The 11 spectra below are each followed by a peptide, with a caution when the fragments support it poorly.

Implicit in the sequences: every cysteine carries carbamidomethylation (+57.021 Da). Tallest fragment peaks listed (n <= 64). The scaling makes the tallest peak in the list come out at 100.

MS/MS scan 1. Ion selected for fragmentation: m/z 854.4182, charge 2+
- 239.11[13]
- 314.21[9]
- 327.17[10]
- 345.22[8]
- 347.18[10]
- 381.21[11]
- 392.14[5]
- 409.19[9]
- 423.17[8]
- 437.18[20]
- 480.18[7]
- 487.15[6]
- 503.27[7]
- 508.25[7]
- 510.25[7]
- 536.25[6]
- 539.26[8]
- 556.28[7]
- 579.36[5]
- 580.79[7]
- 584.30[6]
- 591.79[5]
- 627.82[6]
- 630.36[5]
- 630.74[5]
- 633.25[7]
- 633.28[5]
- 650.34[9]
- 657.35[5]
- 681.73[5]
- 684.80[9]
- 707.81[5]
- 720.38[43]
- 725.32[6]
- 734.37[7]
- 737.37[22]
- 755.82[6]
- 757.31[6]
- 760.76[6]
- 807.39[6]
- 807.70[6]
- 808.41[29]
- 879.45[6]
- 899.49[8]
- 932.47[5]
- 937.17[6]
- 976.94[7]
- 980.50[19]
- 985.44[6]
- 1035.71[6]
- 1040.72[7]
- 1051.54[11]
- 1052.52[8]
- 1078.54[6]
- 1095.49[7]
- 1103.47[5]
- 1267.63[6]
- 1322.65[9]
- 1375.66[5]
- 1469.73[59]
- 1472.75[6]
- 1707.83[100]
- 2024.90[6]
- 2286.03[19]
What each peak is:
ion	m/z
y3 +GLR	345.22
y9	1078.54
y12 +PFF	1469.73
b2 +TH	239.11
prec	1707.83
Call: THPFFFGLDWDGLR
Estimated probability: 0.60
Other possibilities: none found

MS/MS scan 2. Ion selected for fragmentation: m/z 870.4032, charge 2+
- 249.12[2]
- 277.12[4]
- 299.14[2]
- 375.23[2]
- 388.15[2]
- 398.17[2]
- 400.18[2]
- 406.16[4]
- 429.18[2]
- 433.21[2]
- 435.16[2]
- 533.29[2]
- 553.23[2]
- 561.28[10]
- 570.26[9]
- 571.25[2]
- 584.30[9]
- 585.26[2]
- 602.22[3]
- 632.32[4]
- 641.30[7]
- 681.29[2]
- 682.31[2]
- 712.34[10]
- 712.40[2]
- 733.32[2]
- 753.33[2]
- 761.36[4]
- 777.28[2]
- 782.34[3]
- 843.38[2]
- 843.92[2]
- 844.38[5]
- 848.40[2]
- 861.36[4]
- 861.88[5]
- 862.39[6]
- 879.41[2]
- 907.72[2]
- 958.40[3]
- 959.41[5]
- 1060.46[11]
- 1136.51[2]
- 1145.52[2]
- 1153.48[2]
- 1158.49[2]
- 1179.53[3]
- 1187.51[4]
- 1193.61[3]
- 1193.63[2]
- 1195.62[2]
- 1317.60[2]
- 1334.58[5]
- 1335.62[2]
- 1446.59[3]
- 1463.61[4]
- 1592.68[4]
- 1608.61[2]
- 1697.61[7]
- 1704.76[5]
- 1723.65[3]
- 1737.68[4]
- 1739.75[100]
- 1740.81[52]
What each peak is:
ion	m/z
y11	1179.53
b5	561.28
b6 +A	632.32
b7 +E	761.36
a5	533.29
Call: [Gln->pyro-Glu]-QAQHLAETGSNMNDLK
Estimated probability: 0.90
Other possibilities: none found
Bonds covered: 3 of 15
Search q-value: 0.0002

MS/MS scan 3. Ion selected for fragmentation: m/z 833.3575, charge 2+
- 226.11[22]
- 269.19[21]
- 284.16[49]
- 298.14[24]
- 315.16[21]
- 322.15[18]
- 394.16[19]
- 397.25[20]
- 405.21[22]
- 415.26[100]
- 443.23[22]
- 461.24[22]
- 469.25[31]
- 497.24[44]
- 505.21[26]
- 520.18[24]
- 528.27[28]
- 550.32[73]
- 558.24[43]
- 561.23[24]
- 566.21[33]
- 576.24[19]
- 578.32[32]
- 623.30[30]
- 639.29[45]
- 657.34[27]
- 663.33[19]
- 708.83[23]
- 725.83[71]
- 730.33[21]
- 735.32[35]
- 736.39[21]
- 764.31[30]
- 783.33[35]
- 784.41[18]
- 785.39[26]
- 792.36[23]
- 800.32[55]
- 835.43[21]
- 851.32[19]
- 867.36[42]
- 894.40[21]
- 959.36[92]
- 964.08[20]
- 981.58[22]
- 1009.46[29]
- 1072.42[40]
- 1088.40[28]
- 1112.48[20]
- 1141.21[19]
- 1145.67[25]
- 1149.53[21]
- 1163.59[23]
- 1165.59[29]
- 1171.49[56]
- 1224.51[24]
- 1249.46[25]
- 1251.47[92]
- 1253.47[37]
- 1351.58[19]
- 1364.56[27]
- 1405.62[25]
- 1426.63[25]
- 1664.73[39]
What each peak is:
ion	m/z
y2 +M[Oxidation]R	322.15
y5 +PGY	639.29
y7 +CC	959.36
y8 +E	1088.40
y9 +Y	1251.47
y10 +L	1364.56
b4	415.26
b5 +Y	578.32
y6-CH4SO	735.32
b3-H2O	284.16
b4-H2O	397.25
Call: TTVLYECCPGYM[Oxidation]R
Estimated probability: 0.98
Other possibilities: none found
Bonds covered: 6 of 12
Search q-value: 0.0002

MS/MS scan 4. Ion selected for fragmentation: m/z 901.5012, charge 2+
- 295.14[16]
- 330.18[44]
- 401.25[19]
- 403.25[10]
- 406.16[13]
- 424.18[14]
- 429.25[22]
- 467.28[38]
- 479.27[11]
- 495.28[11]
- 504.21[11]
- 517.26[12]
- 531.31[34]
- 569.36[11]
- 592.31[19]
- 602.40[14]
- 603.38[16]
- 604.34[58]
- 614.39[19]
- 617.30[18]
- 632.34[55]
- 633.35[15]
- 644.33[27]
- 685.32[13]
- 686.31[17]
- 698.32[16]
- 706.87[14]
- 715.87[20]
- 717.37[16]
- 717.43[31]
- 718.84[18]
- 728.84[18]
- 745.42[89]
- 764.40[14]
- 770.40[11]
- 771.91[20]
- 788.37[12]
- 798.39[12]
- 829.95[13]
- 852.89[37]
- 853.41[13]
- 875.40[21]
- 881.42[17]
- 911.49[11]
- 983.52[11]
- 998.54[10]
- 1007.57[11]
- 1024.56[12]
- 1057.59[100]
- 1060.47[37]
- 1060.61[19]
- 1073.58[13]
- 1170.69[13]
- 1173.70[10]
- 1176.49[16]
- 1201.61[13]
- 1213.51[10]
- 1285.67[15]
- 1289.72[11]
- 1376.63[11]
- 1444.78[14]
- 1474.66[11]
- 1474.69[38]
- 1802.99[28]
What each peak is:
ion	m/z
y9	1057.59
y10 +I	1170.69
y12 +HH	1444.78
b4	495.28
b5 +H	632.34
b6 +I	745.42
b13^2+	771.91
y11-H2O	1289.72
b10-NH3^2+	592.31
b12-NH3^2+	706.87
a5	604.34
a6	717.43
PEQTTQ internal	685.32
Call: ILMHHIPEQTTQLLK
Estimated probability: 0.90
Other possibilities: none found
Bonds covered: 5 of 14
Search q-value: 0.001

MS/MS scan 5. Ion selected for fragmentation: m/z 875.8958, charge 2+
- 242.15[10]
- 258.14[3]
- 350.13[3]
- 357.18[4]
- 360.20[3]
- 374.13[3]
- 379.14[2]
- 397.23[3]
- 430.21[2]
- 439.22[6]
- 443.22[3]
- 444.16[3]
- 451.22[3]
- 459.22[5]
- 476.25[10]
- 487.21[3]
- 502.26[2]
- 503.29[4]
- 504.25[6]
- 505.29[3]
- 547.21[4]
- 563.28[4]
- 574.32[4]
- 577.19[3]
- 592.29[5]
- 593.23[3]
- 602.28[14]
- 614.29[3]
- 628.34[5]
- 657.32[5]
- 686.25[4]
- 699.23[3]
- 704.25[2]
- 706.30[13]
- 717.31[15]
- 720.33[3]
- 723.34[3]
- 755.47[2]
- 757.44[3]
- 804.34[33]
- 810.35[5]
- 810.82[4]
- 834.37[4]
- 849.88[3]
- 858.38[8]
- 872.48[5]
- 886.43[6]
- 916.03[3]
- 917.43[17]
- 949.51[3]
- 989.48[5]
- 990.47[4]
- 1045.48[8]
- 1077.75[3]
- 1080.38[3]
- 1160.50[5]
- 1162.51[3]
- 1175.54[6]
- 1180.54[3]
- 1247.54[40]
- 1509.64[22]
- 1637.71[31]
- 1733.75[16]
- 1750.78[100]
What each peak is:
ion	m/z
y3 +YEK	439.22
y4 +Y	602.28
y5 +D	717.31
y6 +S	804.34
y7 +L	917.43
y7^2+	459.22
y8 +Q	1045.48
y9 +D	1160.50
y10 +S	1247.54
y12 +DF	1509.64
y13 +Q	1637.71
b2 +LQ	242.15
b3 +D	357.18
b4 +F	504.25
b6 +SD	706.30
b7 +Q	834.37
y2-H2O	258.14
y13-H2O^2+	810.35
b4-NH3	487.21
a4	476.25
prec	1750.78
DFS internal	350.13
Call: LQDFSDQLSDYYEK
Estimated probability: 0.99
Other possibilities: none found
Bonds covered: 11 of 13
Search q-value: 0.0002

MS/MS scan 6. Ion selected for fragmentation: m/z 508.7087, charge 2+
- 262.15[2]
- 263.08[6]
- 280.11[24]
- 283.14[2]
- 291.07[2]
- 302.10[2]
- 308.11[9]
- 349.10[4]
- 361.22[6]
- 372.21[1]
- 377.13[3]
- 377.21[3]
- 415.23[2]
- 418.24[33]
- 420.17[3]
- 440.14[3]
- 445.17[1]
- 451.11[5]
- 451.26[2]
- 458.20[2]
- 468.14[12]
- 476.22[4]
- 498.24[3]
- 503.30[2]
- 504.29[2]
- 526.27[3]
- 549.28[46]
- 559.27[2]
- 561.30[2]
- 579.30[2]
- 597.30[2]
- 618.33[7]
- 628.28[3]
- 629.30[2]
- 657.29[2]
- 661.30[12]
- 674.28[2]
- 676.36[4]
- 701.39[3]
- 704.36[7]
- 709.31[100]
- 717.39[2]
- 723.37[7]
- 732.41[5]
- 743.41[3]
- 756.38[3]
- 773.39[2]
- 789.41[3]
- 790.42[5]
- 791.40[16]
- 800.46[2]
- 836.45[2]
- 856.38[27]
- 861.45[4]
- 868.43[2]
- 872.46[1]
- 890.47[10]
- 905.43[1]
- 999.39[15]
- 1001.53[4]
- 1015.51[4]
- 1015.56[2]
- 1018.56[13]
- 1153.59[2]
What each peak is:
ion	m/z
y2 +SR	262.15
y3 +V	361.22
y4 +G	418.24
y5 +M	549.28
y6 +C	709.31
y7 +F	856.38
b2 +CF	308.11
b3 +C	468.14
y7-NH3^2+	420.17
a2	280.11
a3	440.14
CMG internal	349.10
Call: CFCMGVSR
Estimated probability: 0.99
Other possibilities: none found
Bonds covered: 6 of 7
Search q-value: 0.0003

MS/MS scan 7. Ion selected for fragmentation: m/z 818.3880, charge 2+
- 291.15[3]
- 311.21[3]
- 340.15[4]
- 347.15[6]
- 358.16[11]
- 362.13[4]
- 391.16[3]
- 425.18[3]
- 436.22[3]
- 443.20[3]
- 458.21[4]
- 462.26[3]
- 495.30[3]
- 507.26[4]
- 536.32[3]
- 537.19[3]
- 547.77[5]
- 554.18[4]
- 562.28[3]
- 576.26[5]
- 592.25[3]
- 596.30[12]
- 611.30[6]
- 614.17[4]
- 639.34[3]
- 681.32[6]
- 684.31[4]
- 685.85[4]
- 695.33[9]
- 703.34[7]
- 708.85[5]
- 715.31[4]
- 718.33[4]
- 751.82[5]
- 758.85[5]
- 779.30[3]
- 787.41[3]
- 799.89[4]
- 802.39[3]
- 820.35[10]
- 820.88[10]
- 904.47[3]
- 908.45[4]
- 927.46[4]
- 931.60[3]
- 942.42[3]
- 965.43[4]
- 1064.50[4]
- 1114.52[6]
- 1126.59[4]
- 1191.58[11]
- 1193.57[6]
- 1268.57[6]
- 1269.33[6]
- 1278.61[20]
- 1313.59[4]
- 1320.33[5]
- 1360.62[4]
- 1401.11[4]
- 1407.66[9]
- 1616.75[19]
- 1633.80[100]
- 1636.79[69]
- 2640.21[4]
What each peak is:
ion	m/z
y5	703.34
y8^2+ +YEV	547.77
y9 +P	1191.58
y9^2+	596.30
y10 +S	1278.61
y11 +E	1407.66
b3 +EVE	358.16
y11-H2O^2+	695.33
b3-H2O	340.15
Call: EVESPYEVHDYIR
Estimated probability: 0.90
Other possibilities: none found
Bonds covered: 5 of 12
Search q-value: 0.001

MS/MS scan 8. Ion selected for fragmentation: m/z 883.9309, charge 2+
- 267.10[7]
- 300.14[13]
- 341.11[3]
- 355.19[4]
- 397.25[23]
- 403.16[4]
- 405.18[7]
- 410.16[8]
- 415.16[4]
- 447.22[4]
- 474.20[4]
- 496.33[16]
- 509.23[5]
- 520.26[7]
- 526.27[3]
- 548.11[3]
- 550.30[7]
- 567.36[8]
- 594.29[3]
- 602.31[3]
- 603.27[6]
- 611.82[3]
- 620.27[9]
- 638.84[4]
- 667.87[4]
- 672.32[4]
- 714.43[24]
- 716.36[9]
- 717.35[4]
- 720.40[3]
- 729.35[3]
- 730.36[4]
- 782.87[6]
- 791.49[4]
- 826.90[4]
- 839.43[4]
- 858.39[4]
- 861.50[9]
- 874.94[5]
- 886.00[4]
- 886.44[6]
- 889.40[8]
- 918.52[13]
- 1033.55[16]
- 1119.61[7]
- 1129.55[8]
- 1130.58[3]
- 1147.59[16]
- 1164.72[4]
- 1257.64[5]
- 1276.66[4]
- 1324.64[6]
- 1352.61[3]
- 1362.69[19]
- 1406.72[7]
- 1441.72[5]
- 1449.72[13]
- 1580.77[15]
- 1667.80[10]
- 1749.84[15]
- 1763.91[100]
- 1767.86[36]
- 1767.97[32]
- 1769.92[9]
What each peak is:
ion	m/z
y3 +HLK	397.25
y4 +V	496.33
y5 +A	567.36
y6 +F	714.43
y7 +F	861.50
y8 +G	918.52
y9 +D	1033.55
y10 +N	1147.59
y12 +SQ	1362.69
y13 +S	1449.72
y14 +M	1580.77
y15 +S	1667.80
b4	405.18
b6 +SQ	620.27
y10-NH3	1130.58
y11-H2O	1257.64
y13-H2O^2+	716.36
b3-H2O	300.14
b5-H2O	474.20
b13-H2O	1352.61
QNDG internal	415.16
Call: VSMSSQNDGFFAVHLK
Estimated probability: 0.99
Other possibilities: none found
Bonds covered: 12 of 15
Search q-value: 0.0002

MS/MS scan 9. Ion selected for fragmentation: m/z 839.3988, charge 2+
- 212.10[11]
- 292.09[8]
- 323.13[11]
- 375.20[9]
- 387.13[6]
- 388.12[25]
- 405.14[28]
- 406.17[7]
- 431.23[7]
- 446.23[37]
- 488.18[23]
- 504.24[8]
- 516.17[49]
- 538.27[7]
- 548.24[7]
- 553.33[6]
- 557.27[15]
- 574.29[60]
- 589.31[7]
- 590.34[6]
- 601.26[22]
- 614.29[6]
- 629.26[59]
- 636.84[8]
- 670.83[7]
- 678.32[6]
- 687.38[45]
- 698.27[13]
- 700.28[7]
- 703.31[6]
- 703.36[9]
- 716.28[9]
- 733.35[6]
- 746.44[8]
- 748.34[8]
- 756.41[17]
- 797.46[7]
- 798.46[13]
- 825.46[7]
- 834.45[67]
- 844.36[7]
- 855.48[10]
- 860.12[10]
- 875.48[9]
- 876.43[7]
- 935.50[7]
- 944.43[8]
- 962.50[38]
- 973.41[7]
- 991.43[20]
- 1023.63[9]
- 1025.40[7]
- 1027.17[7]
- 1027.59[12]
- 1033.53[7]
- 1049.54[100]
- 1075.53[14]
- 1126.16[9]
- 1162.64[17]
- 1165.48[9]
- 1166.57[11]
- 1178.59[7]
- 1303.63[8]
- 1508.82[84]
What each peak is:
ion	m/z
y3 +AER	375.20
y4 +A	446.23
y5 +Q	574.29
y6 +L	687.38
y7 +F	834.45
y8 +Q	962.50
y9 +S	1049.54
y10 +I	1162.64
b3 +[Gln->pyro-Glu]-QM[Oxidation]E	388.12
b4 +Q	516.17
b5 +I	629.26
b6 +S	716.28
b7 +Q	844.36
b8 +F	991.43
y5-NH3	557.27
y11-H2O^2+	636.84
b6-H2O	698.27
b8-H2O	973.41
a4	488.18
a5	601.26
M[Oxidation]EQ-H2O internal	387.13
M[Oxidation]EQ internal	405.14
Call: [Gln->pyro-Glu]-QM[Oxidation]EQISQFLQAAER
Estimated probability: 0.99
Other possibilities: none found
Bonds covered: 9 of 13
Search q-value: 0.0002

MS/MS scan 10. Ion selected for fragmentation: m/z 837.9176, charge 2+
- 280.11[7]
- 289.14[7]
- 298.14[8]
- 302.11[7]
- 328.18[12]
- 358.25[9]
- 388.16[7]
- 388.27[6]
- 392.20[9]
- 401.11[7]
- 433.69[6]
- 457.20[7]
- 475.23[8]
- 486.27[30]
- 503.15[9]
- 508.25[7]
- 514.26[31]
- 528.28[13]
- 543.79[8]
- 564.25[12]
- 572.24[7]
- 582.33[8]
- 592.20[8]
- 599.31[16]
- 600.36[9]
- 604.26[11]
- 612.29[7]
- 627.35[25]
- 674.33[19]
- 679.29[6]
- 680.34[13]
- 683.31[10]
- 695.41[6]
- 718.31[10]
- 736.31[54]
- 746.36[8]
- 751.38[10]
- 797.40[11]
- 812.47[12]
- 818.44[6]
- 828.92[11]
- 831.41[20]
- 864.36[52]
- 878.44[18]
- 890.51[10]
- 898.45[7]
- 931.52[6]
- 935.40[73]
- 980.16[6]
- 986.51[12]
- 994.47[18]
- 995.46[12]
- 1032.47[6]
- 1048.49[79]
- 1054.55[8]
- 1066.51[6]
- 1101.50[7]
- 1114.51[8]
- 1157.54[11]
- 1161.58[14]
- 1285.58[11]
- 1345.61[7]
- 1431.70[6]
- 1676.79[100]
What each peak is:
ion	m/z
y4	564.25
y5 +D	679.29
y6 +G	736.31
y7 +Q	864.36
y8 +A	935.40
y9 +L	1048.49
y10 +L	1161.58
y11^2+ +W	674.33
b3 +LVD	328.18
b4 +W	514.26
b5 +L	627.35
y6-H2O	718.31
a4	486.27
prec-H2O^2+	828.92
DW internal	302.11
DWLL internal	528.28
Call: LVDWLLAQGDCQTR
Estimated probability: 0.99
Other possibilities: none found
Bonds covered: 8 of 13
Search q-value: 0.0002

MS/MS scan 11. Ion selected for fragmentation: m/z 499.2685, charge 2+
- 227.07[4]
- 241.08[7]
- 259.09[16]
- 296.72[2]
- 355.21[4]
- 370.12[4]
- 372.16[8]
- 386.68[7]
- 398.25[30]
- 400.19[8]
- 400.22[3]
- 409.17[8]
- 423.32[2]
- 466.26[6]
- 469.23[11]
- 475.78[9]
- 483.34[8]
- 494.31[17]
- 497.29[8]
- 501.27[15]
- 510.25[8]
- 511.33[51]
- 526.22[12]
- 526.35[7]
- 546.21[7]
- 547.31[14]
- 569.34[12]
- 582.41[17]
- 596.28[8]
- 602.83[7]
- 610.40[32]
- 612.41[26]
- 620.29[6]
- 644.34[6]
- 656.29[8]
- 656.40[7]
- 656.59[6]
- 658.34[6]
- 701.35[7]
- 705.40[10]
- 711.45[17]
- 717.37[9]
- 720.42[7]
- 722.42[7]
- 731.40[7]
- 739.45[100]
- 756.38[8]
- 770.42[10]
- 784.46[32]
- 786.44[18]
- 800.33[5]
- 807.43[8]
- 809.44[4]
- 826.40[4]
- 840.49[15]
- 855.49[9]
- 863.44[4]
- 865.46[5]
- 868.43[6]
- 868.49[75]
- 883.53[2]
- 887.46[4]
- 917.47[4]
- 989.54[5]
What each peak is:
ion	m/z
y5	610.40
y6 +E	739.45
y7 +E	868.49
b2 +EE	259.09
y6-NH3	722.42
b2-H2O	241.08
b3-H2O	370.12
Call: EEEKPLPR
Estimated probability: 0.85
Other possibilities: none found
Bonds covered: 3 of 7
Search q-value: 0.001

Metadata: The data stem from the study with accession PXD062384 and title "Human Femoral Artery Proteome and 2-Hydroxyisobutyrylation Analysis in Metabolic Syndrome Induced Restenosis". Sample organism: Homo sapiens. Digestion: trypsin. Note that the instrument was timsTOF Pro. Where isotope peaks gave a fragment's charge, it was converted to its singly charged m/z.